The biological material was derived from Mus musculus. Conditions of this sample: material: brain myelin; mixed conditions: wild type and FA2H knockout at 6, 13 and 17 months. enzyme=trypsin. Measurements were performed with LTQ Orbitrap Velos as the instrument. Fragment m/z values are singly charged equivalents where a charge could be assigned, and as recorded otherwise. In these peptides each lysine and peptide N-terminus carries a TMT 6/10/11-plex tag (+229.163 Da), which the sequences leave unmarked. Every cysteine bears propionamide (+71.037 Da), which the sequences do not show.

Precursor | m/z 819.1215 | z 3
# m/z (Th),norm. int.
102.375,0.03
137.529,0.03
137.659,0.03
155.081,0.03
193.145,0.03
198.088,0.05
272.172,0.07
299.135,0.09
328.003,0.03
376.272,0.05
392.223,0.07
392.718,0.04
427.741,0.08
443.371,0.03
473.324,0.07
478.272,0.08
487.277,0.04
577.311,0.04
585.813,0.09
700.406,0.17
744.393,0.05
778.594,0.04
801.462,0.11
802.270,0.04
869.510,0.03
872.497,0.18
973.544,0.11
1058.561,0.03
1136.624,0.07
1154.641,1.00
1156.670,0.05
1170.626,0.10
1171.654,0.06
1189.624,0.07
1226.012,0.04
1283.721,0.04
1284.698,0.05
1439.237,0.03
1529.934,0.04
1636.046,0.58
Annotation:
ion	m/z
y2 +PR	272.172
y6	744.393
y10	1154.641
b4	700.406
b5 +T	801.462
b6 +A	872.497
b7 +T	973.544
y10-H2O	1136.624
b9-H2O	1170.626
b10-H2O	1283.721
b10-NH3	1284.698
Likeliest peptide: EIEVTATQSIPSLLLEETPR
Est. probability: 90%
Theoretical neutral mass: 2454.3420 Da
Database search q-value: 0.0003
Observed mass: 2454.343 Da
Order taken from the database: E1-V4, Q8-I10, P11-L14, L15-T18, P19-R20